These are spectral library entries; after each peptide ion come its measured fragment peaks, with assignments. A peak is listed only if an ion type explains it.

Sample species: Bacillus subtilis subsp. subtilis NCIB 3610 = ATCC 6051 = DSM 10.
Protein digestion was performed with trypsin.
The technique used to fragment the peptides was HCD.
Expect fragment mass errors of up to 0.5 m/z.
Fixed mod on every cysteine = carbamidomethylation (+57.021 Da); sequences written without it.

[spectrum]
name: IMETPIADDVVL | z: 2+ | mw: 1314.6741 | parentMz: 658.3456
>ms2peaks
213.1|17.9 y2-H2O+
217.1|51.8 a2+
231.1|100.0 y2+
245.1|28.6 b2+
330.1|29.4 y3+
374.1|25.0 b3+
475.2|31.1 b4+
572.3|16.6 b5+
685.2|20.4 b6+
756.2|19.0 b7+
841.3|21.7 y8+
986.3|58.7 b9+
987.3|30.2 b9+ isotope
1067.5|24.0 b10-H2O+
1085.5|31.0 b10+
1086.4|16.4 b10+ isotope
Estimated probability: 99%